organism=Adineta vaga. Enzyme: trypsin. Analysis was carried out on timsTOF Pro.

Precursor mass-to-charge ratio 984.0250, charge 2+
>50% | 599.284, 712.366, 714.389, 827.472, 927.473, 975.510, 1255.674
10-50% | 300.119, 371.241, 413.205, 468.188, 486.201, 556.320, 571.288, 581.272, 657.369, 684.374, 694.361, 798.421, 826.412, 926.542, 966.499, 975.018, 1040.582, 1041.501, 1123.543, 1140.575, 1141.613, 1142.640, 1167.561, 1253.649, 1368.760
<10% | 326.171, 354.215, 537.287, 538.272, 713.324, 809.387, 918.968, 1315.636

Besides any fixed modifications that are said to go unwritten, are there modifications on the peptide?
No, none to report.

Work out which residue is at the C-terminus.
R (arginine).

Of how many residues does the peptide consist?
Length: 18 residues.

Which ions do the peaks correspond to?
y7 = 714.389 | y8 = 827.472 | precursor-17^2 = 975.510 | b6 = 712.366 | b5 = 599.284 | y12 = 1255.674 | y3 = 371.241 | a5 = 571.288 | y9 = 926.542 | y10 = 1040.582 | y5 = 556.320 | precursor-18^2 = 975.018 | b7 = 826.412 | y13 = 1368.760 | b5-18 = 581.272 | y6 = 657.369 | b4 = 413.205 | b10 = 1140.575 | a6 = 684.374 | b11 = 1253.649 | b9 = 1041.501 | internal-PDSW = 486.201 | internal-PDS = 300.119 | b6-18 = 694.361 | b10-17 = 1123.543 | y3-17 = 354.215 | b3 = 326.171 | internal-PDSWLN = 713.324 | y17-17^2 = 918.968 | b7-17 = 809.387

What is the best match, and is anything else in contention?
LPDSWLNTNVLGTGQPVR
Assignment confidence: 0.98

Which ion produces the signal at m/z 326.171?
You are looking at b3 at m/z 326.171, which corresponds to the first 3 residues (LPD), charge 1+.

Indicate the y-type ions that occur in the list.
y3, y5, y6, y7, y8, y9, y10, y12 and y13.

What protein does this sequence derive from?
Sodefrin repeats C (B3G3Z7), residues 657 to 674.

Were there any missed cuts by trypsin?
None were missed.